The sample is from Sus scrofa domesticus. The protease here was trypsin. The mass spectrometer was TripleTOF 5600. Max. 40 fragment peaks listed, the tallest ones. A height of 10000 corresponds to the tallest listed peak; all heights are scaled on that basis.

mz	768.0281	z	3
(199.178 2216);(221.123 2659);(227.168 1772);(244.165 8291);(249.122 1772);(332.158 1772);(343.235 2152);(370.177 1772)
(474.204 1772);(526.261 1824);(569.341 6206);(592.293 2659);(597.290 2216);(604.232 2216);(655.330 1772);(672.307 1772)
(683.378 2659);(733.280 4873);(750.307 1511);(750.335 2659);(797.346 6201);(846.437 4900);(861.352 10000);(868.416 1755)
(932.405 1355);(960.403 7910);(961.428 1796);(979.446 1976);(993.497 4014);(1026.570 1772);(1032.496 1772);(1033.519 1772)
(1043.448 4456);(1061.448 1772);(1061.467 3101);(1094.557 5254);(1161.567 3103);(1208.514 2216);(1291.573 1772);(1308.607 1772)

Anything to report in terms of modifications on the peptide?
Yes. To be listed: acetylation on the N-terminus and oxidation on M1.

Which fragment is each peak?
244.165 [y2], 343.235 [y3], 569.341 [y5], 683.378 [y6], 846.437 [y7], 993.497 [y8], 1094.557 [y9], 604.232 [b4], 733.280 [b5], 861.352 [b6], 960.403 [b7], 1061.448 [b8], 1208.514 [b9], 797.346 [b6-CH4SO], 1043.448 [b8-H2O], 1291.573 [b10-H2O], 932.405 [a7], 249.122 [int(TF)]

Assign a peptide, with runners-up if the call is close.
{"(ac)-M(ox)EREEQVTFTFYNPEVPK": "confident"}

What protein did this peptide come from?
Transmembrane protein 202 (A0A8D1WHP6), residues 1 to 18 (not unique: other genes encoding it, 1).

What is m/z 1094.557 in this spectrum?
The identity of the m/z 1094.557 peak is y9: the last 9 residues (TFYNPEVPK), charge 1+.